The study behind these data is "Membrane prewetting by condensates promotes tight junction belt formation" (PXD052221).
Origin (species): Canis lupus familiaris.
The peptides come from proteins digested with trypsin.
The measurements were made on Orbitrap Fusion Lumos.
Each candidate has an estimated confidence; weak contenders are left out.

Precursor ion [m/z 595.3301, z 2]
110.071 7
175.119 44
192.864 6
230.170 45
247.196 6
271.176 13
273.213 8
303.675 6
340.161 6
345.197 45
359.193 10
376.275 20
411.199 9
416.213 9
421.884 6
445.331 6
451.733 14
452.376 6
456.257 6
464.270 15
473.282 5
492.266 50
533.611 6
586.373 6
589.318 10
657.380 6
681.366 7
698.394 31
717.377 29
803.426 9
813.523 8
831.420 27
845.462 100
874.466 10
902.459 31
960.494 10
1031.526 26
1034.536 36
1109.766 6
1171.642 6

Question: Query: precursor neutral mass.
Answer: The value is 1188.646 Da, the product of (m/z − 1.00728) and 2.

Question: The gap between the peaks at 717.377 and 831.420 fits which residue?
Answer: That is a gap of 114.043, so it matches asparagine (N) (residue mass 114.043).

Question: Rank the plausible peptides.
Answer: [TMT6plex]-DFPQNAIR
Match confidence: 0.99

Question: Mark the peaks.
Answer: {"y1": 175.119, "y4": 473.282, "y6": 698.394, "y7": 845.462, "b1": 345.197, "b2": 492.266, "b3": 589.318, "b4": 717.377, "b5": 831.420, "b6": 902.459, "y2-17": 271.176, "y4-17": 456.257, "y6-17": 681.366, "a2": 464.270, "a5": 803.426, "a6": 874.466, "int PQN": 340.161, "int PQNA": 411.199, "cleaved tag": 230.170}

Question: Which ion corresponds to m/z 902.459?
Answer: That's b6 at m/z 902.459, in other words the first 6 residues (DFPQNA), charge 1+.

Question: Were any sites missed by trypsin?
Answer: None.